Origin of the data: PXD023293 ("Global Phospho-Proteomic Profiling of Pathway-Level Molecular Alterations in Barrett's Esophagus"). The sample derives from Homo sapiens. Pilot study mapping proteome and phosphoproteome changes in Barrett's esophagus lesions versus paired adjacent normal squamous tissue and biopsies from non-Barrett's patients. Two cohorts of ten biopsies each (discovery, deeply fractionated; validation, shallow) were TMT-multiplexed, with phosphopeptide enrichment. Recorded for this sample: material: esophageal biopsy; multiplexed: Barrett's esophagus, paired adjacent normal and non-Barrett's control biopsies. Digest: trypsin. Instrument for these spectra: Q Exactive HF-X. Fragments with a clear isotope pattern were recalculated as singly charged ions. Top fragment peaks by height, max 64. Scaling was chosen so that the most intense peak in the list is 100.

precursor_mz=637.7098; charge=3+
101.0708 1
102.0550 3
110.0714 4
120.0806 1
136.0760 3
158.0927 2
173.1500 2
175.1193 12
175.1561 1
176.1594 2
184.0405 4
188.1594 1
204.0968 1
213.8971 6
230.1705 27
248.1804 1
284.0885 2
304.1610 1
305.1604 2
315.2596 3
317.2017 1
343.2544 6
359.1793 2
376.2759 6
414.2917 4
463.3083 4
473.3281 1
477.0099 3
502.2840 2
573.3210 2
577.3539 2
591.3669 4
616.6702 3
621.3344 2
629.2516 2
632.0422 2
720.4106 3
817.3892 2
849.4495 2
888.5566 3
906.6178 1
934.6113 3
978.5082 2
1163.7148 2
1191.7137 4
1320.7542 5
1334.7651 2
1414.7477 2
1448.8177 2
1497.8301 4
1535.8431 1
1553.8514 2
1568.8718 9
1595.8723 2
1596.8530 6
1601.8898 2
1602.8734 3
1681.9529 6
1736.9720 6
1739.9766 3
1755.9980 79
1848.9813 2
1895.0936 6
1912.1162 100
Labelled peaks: {"y1 +K(tmt)": 376.2759, "y2 +S": 463.3083, "y3 +Q": 591.3669, "y4 +E": 720.4106, "y5 +E": 849.4495, "y7 +K(tmt)Q": 1334.7651, "y8 +Y": 1497.8301, "y9 +A": 1568.8718, "b1 +(tmt)-L": 343.2544, "b2 +A": 414.2917, "b3 +Y": 577.3539, "b4 +K(tmt)": 934.6113, "b6 +QE": 1191.7137, "b7 +E": 1320.7542, "b8 +Q": 1448.8177, "b9 +S": 1535.8431, "a1": 315.2596, "a4": 906.6178, "a6": 1163.7148, "imm. Q": 101.0708, "imm. E": 102.0550, "imm. Y": 136.0760, "tag ion": 230.1705}
Potential peptides:
- (tmt)-LAYK(tmt)QEEQSK(tmt) (confident, 99%)
Mods: a TMT 6/10/11-plex tag on the N-terminus, a TMT 6/10/11-plex tag on K4 and a TMT 6/10/11-plex tag on K10; Calculated monoisotopic mass: 1910.1082 Da; Backbone bonds with an ion: 9 of 9; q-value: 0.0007; Source protein: Phosphatidylinositol-3-phosphate phosphatase MTMR1 (MTMR1, Q13613); Position in protein: 184-193; Protein's organism: Homo sapiens; Neutral mass: 1910.108 Da; Order not fixed by the main ion series: none